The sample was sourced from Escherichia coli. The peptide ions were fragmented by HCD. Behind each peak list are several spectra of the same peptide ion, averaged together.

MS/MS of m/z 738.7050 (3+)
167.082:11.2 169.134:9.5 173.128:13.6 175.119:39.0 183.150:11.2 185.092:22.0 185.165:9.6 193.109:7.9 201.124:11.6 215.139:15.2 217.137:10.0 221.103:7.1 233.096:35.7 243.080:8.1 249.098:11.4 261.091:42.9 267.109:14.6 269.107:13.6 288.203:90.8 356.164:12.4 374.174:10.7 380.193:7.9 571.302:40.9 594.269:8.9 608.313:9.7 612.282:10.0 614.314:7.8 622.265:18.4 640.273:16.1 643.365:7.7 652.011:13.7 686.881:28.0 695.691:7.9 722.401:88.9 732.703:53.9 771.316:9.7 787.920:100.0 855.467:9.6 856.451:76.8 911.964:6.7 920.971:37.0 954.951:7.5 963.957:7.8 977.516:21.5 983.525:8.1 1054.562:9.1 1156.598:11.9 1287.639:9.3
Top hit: EMLEHMASTLAQGERIEIR
Chance of being right: 0.99
Modifications: none
Theoretical neutral mass: 2213.0933 Da
Assignments: 787.920: y14++; 288.203: y2+; 722.401: y13++; 856.451: y15++; 732.703: p-H2O+++; 261.091: b2+; 175.119: y1+; 920.971: y16++; 233.096: a2+; 686.881: y12++; 977.516: y17++; 622.265: b5-H2O+; 640.273: b5+; 215.139: int(TL); 267.109: int(EH); 652.011: y17+++; 269.107: int(HM); 356.164: b3-H2O+; 249.098: int(EH-H2O); 374.174: b3+; 612.282: a5+; 771.316: b6+; 855.467: y7-NH3+; 1054.562: y9-NH3+; 983.525: y8-NH3+; 243.080: b2-H2O+; 380.193: int(LEH); 695.691: y18+++; 963.957: b17++; 614.314: y16+++; 643.365: y11++; 954.951: b17-H2O++; 911.964: y16-H2O++